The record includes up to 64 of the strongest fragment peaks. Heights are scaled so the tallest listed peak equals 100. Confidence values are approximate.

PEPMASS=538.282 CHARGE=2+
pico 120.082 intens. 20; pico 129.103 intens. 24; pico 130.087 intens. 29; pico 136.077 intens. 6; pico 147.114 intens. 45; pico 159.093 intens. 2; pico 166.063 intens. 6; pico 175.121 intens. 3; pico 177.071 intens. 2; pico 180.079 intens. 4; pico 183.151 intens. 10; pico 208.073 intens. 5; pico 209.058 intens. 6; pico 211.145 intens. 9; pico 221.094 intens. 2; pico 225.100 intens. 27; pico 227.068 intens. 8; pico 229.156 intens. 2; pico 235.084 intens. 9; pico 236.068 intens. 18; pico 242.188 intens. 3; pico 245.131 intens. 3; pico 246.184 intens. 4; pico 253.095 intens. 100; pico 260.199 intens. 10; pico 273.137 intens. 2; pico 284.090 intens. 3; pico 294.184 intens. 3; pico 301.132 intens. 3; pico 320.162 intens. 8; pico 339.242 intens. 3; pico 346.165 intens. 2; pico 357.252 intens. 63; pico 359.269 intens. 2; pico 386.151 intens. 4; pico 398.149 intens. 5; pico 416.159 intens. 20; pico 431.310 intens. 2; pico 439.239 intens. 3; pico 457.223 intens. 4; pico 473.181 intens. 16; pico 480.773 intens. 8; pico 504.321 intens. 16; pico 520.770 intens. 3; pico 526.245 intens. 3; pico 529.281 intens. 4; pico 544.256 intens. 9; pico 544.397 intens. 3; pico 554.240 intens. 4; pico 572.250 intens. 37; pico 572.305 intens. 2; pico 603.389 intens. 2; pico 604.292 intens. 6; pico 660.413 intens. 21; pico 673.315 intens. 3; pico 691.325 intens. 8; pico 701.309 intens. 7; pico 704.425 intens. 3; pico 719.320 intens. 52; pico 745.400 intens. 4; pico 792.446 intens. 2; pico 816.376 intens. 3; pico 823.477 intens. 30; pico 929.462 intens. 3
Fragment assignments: F immonium at 120.082, y1-H2O+ at 129.103, y1-NH3+ at 130.087, Y immonium at 136.077, y1+ at 147.114, internal PL-CO at 183.151, internal PL at 211.145, internal YG at 221.094, a2+ at 225.100, b2-H2O+ at 235.084, y2-H2O+ at 242.188, internal FP at 245.131, b2+ at 253.095, y2+ at 260.199, internal HY-CO at 273.137, internal HY at 301.132, internal YGV at 320.162, y3-H2O+ at 339.242, y3+ at 357.252, b3-H2O+ at 398.149, b3+ at 416.159, internal HYGV at 457.223, b4+ at 473.181, y8++ at 480.773, y4+ at 504.321, precursor-H2O++ at 529.281, a5+ at 544.256, b5-H2O+ at 554.240, b5+ at 572.250, y5+ at 603.389, y6+ at 660.413, a6+ at 691.325, b6-H2O+ at 701.309, b6+ at 719.320, b7+ at 816.376, y7+ at 823.477, b8+ at 929.462
Best candidate: DHYGVFPLK
Confidence: confident
Molecular formula: C52H74N12O13 | Calculated monoisotopic mass: 1074.5498 Da | Observed mass: 1074.549 Da | Order taken from the database: none

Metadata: The sample is from Trichoplusia ni. Recorded for this sample: strain: High Five cells; material: purified recombinant human UBR4/KCMF1/CALM1 complex with copurified insect proteins; extract: HisTrap affinity and size-exclusion purification. Digest: trypsin. The measurements used Orbitrap Exploris 480 as the mass spectrometer and HCD for fragmentation.